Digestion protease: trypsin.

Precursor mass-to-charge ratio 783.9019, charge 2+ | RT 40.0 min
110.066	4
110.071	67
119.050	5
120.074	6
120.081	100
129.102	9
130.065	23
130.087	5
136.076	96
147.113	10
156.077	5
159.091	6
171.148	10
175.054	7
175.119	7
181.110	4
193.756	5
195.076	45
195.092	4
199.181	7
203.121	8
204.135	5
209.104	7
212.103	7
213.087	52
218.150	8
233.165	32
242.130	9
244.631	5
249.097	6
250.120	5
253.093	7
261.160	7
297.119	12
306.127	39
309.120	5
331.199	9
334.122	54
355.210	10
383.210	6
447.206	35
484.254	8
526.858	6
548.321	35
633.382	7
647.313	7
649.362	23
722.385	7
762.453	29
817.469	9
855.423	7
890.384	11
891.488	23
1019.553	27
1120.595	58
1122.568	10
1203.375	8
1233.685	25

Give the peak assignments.
immonium Y at 136.076, immonium W at 159.091, y1 at 175.119, a2 at 306.127, b2 at 334.122, b3-CH4SO at 383.210, b3 at 447.206, b4-CH4SO at 484.254, y4 at 548.321, y5 at 649.362, y6 at 762.453, y7 at 891.488, y8 at 1019.553, y9 at 1120.595, y10 at 1233.685

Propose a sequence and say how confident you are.
1. M(+15.99)WITQEITPYLR	0.98

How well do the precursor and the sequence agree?
Computed m/z 783.9029, giving -1.2 ppm error.

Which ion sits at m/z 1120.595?
Identity of m/z 1120.595: y9 - the last 9 residues (TQEITPYLR), charge 1+.